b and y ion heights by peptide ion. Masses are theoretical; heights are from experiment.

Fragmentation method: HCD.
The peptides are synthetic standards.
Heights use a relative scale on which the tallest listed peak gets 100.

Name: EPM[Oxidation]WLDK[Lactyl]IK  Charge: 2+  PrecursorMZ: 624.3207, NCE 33
147.113=52.69 "y1"; 227.103=11.46 "b2"; 260.197=31.62 "y2"; 374.138=4.75 "b3"; 460.313=38.21 "y3"; 559.799=9.84 "y8^2"; 575.340=99.02 "y4"; 688.424=100.00 "y5"; 874.503=71.63 "y6"; 1021.539=17.10 "y7"

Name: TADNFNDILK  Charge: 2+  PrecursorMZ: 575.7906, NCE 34
147.113=49.71 "y1"; 173.092=100.00 "b2"; 260.197=50.83 "y2"; 288.119=26.07 "b3"; 373.281=30.74 "y3"; 402.162=3.56 "b4"; 488.308=34.52 "y4"; 549.230=3.74 "b5"

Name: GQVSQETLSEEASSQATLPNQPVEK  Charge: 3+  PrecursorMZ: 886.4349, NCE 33
147.113=9.01 "y1"; 186.087=39.75 "b2"; 276.155=6.73 "y2"; 285.156=7.83 "b3"; 406.219=10.91 "y7^2"; 472.277=39.31 "y4"; 629.289=6.58 "b6"; 714.378=7.21 "y6"; 811.431=100.00 "y7"; 924.515=13.20 "y8"
1025.563=20.01 "y9"; 1096.600=15.52 "y10"; 1188.538=6.67 "b11"; 1259.575=16.41 "b12"

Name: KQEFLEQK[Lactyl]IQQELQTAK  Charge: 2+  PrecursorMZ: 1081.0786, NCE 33
147.113=62.25 "y1"; 319.198=100.00 "y3"; 386.203=63.74 "b3"; 447.256=48.35 "y4"; 560.340=82.59 "y5"; 689.383=51.73 "y6"; 775.398=37.81 "b6"; 817.441=39.72 "y7"; 945.500=86.69 "y8"; 1058.584=89.19 "y9"
1103.573=55.54 "b8"; 1216.657=76.20 "b9"; 1258.700=43.16 "y10"; 1386.759=47.34 "y11"; 1515.801=51.57 "y12"

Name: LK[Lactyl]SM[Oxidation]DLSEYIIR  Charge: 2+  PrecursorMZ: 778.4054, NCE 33
175.119=56.35 "y1"; 288.203=27.44 "y2"; 314.207=83.89 "b2"; 401.239=24.02 "b3"; 401.287=13.88 "y3"; 564.350=30.47 "y4"; 693.393=11.78 "y5"; 721.863=6.09 "y11^2"; 780.425=59.33 "y6"; 893.509=47.02 "y7"
1008.536=43.97 "y8"; 1155.571=24.28 "y9"; 1242.604=100.00 "y10"

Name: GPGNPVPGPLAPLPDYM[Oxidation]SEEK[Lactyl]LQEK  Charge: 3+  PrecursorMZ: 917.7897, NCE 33
147.113=45.78 "y1"; 155.081=10.05 "b2"; 212.103=11.03 "b3"; 276.155=24.82 "y2"; 326.146=33.54 "b4"; 404.214=31.98 "y3"; 423.199=8.42 "b5"; 517.298=39.89 "y4"; 522.267=49.39 "b6"; 676.341=27.93 "b8"
686.819=10.36 "y10^2"; 717.414=28.74 "y5"; 792.859=76.51 "y12^2"; 846.457=28.42 "y6"; 886.478=30.25 "b10"; 957.515=100.00 "b11"; 975.499=14.14 "y7"; 1062.531=72.22 "y8"; 1167.652=68.51 "b13"; 1209.567=17.16 "y9"
1213.612=15.41 "y21^2"; 1372.630=15.82 "y10"; 1379.732=6.21 "b15"; 1487.657=22.78 "y11"; 1542.795=7.08 "b16"; 1584.710=53.56 "y12"; 1794.847=9.41 "y14"

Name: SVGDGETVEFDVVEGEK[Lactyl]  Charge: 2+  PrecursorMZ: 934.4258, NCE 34
187.108=42.31 "b2"; 244.129=15.20 "b3"; 359.156=11.40 "b4"; 405.198=45.97 "y3"; 534.241=63.28 "y4"; 633.309=47.27 "y5"; 732.377=25.98 "y6"; 847.404=43.70 "y7"; 994.473=53.32 "y8"; 1123.515=100.00 "y9"
1222.584=46.41 "y10"; 1323.631=65.43 "y11"; 1452.674=8.27 "y12"; 1509.696=17.81 "y13"; 1624.722=7.61 "y14"; 1681.744=13.24 "y15"

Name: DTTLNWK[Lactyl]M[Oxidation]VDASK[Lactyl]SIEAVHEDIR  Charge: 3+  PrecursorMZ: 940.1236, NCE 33
175.119=26.12 "y1"; 217.082=11.03 "b2"; 288.203=100.00 "y2"; 318.130=15.65 "b3"; 532.273=17.92 "y4"; 669.331=40.14 "y5"; 768.400=19.68 "y6"; 839.437=23.95 "y7"; 944.459=6.49 "y16^2"; 968.480=27.88 "y8"
1081.564=14.70 "y9"; 1168.596=26.59 "y10"; 1368.712=15.54 "y11"; 1455.744=12.35 "y12"; 1641.808=6.24 "y14"

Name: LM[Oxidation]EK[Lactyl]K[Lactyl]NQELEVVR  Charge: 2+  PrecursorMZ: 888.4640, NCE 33
175.119=34.59 "y1"; 261.127=75.29 "b2"; 274.187=22.58 "y2"; 373.256=26.73 "y3"; 390.169=23.58 "b3"; 502.298=22.41 "y4"; 590.285=13.87 "b4"; 615.382=24.72 "y5"; 693.883=5.70 "y10^2"; 744.425=25.88 "y6"
790.401=4.48 "b5"; 831.922=2.46 "y12^2"; 872.484=25.66 "y7"; 904.444=4.22 "b6"; 986.527=100.00 "y8"; 1032.503=2.96 "b7"; 1186.643=93.36 "y9"; 1386.759=38.89 "y10"; 1515.801=71.44 "y11"

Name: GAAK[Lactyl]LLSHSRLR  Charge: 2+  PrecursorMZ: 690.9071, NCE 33
129.066=1.95 "b2"; 175.119=8.66 "y1"; 200.103=100.00 "b3"; 288.203=2.07 "y2"; 400.219=2.54 "b4"; 513.303=13.34 "b5"; 626.387=6.34 "b6"; 713.419=17.21 "b7"; 850.478=8.91 "b8"; 937.510=2.93 "b9"